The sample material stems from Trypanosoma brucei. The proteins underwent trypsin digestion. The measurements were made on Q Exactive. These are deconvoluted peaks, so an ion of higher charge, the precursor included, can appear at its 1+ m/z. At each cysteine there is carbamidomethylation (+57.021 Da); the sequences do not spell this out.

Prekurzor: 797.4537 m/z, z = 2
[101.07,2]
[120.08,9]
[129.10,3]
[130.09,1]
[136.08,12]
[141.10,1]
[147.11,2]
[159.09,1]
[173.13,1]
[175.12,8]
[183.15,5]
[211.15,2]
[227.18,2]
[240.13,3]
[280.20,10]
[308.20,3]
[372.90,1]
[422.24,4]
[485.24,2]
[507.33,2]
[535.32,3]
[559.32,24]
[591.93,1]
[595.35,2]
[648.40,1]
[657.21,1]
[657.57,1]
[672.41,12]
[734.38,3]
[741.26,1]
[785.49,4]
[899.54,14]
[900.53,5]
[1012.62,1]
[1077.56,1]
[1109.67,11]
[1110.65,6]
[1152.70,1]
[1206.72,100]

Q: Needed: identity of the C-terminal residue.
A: Arginine (R)

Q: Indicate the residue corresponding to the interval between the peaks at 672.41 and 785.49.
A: The peaks are 113.08 apart, matching leucine or isoleucine (L/I) with residue mass 113.08.

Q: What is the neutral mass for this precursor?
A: Taking the proton mass 1.00728 off the m/z and then multiplying by 2 gives 1592.893 Da.

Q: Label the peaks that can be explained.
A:
m/z 175.12: y1 +R
m/z 559.32: y5
m/z 672.41: y6 +L
m/z 785.49: y7 +I
m/z 899.54: y8 +N
m/z 1012.62: y9 +I
m/z 1109.67: y10 +P
m/z 1206.72: y11 +P
m/z 485.24: b4
m/z 595.35: y11-NH3^2
m/z 183.15: internal PI-CO
m/z 211.15: internal PI
m/z 227.18: internal IL
m/z 308.20: internal PPI
m/z 422.24: internal PPIN
m/z 535.32: internal PPINI
m/z 101.07: imm. Q
m/z 136.08: imm. Y

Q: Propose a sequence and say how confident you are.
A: (pyro)-QLYPPINILPSLSR [confident]

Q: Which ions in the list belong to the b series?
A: b4.

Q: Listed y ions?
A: y1, y5, y6, y7, y8, y9, y10 and y11.